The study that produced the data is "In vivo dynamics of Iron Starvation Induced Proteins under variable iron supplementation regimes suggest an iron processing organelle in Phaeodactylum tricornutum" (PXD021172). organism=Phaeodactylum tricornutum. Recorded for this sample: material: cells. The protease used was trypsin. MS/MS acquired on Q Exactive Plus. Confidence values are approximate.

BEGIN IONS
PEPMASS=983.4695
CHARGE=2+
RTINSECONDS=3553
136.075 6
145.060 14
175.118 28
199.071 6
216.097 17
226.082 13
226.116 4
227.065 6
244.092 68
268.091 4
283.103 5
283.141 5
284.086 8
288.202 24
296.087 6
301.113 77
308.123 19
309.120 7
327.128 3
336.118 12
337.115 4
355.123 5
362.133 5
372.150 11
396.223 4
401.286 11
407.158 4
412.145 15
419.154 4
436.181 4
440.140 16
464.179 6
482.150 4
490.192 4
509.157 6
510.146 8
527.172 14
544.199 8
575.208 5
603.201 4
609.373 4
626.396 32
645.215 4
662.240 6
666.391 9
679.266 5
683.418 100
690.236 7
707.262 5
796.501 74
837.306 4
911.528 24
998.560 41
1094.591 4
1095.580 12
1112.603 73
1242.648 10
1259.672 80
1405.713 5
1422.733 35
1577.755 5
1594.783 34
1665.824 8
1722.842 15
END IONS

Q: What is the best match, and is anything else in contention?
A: {"NEGAD[+57.0215]YFNSDIGPQILR": "90%"}

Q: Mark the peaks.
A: y1 = 175.118; y2 = 288.202; y3 = 401.286; y5 = 626.396; y6 = 683.418; y7 = 796.501; y8 = 911.528; y9 = 998.560; y10 = 1112.603; y11 = 1259.672; y12 = 1422.733; y13 = 1594.783; y14 = 1665.824; y15 = 1722.842; b2 = 244.092; b3 = 301.113; b4 = 372.150; b5 = 544.199; b6 = 707.262; y5-NH3 = 609.373; y6-NH3 = 666.391; y10-H2O = 1094.591; y10-NH3 = 1095.580; y11-NH3 = 1242.648; y12-NH3 = 1405.713; y13-NH3 = 1577.755; b2-H2O = 226.082; b2-NH3 = 227.065; b3-H2O = 283.103; b3-NH3 = 284.086; b4-NH3 = 355.123; b5-NH3 = 527.172; b6-NH3 = 690.236; b7-NH3 = 837.306; a2 = 216.097; a6 = 679.266; PQ internal = 226.116; GPQ internal = 283.141; D[+57.0215]Y-CO internal = 308.123; D[+57.0215]Y internal = 336.118; IGPQ internal = 396.223; AD[+57.0215]Y internal = 407.158; GAD[+57.0215]Y internal = 464.179; immonium Y = 136.075

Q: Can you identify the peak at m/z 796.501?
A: Ion y7 is the peak at m/z 796.501: the last 7 residues (IGPQILR), charge 1+.